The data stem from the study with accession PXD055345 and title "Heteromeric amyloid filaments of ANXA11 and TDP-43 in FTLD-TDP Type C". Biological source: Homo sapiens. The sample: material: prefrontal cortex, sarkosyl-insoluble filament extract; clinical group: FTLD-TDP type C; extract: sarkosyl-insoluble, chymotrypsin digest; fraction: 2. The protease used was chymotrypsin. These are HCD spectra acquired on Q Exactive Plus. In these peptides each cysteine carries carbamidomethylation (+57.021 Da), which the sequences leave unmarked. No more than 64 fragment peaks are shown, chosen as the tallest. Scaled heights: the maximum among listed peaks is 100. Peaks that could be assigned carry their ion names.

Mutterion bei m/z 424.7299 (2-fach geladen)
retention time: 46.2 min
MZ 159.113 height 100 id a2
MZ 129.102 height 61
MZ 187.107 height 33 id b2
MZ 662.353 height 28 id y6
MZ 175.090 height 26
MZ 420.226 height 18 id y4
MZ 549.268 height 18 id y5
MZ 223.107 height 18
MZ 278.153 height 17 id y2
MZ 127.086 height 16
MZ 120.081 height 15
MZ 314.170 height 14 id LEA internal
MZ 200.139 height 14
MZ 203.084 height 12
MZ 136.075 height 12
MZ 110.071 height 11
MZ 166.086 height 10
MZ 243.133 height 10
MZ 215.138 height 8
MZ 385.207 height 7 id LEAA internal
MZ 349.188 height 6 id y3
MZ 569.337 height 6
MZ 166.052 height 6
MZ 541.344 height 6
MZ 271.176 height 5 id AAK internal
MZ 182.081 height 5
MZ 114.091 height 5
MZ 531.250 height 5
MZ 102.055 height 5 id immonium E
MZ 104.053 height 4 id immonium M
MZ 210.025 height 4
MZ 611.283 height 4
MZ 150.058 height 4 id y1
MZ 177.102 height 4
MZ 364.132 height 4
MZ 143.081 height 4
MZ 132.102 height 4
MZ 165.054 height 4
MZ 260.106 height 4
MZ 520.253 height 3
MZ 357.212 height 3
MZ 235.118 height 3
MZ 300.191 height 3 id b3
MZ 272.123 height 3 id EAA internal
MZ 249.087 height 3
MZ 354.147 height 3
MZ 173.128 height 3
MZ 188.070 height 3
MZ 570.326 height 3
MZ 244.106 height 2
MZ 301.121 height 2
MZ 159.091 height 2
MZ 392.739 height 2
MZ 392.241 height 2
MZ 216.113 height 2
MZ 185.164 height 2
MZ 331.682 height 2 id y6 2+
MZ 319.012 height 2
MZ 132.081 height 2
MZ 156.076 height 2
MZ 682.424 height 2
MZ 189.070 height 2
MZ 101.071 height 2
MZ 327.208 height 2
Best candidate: SVLEAAKM (0.99)
Precursor error: -2.5 ppm; Matched intensity: 45%; Source protein: Peroxiredoxin-like 2A (PRXL2A, Q9BRX8); Protein positions: 211-218; Observed mass: 847.445 Da